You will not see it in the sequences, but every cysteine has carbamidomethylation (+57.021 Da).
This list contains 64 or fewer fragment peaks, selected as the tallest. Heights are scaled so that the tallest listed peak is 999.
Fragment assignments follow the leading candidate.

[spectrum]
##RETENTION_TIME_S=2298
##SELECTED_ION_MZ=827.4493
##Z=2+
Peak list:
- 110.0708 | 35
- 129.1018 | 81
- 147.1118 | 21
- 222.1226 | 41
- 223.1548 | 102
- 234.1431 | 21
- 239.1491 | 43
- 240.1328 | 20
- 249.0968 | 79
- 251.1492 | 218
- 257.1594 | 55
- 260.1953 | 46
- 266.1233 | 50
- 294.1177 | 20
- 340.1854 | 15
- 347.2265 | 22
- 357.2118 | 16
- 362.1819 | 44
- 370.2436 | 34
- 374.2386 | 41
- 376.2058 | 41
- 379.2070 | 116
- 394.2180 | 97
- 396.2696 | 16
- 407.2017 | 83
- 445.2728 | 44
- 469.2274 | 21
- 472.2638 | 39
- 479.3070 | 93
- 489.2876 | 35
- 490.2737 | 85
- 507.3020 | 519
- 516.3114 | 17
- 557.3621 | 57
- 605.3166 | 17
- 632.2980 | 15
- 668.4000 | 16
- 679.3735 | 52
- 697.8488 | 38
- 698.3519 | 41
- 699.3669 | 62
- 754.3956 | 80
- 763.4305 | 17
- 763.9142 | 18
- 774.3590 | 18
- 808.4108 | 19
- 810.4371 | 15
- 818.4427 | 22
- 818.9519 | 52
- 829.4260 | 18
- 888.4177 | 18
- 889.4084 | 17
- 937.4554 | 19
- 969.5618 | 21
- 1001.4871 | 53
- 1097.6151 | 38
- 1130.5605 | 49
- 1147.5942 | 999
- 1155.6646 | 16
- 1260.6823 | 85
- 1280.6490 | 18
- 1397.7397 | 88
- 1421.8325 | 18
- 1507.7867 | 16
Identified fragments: 147.1118 y_1, 260.1953 y_2, 374.2386 y_3, 445.2728 y_4, 516.3114 y_5, 679.3735 y_6, 808.4108 y_7, 937.4554 y_8, 469.2274 y_8²⁺, 1147.5942 y_10, 1260.6823 y_11, 1397.7397 y_12, 699.3669 y_12²⁺, 257.1594 b_2, 394.2180 b_3, 507.3020 b_4, 605.3166 b_10²⁺, 1280.6490 b_11, 697.8488 b_12²⁺, 1507.7867 b_13, 754.3956 b_13²⁺, 129.1018 y_1-H2O, 357.2118 y_3-NH3, 1130.5605 y_10-NH3, 239.1491 b_2-H2O, 240.1328 b_2-NH3, 376.2058 b_3-H2O, 489.2876 b_4-H2O, 490.2737 b_4-NH3, 479.3070 a_4, 818.4427 p-H2O²⁺, 223.1548 HI-CO internal, 251.1492 HI internal, 266.1233 QH internal, 340.1854 PLE internal, 379.2070 QHI internal, 110.0708 imm H, 698.3519 b_12²⁺ 13C
Likeliest peptide: KQHIPLEEYAANLK (0.99)
PTMs: none
Precursor mass error: -2.8 ppm
Intensity explained: 81%
Bonds covered: 11 of 13
From protein: Isoamyl acetate-hydrolyzing esterase 1 homolog (IAH1, Q2TAA2)
Organism: Homo sapiens
Measured neutral mass: 1652.884 Da
Order not shown by the fragments: K1-Q2, P5-L6

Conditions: Taxon: Homo sapiens. The method of fragmentation was HCD.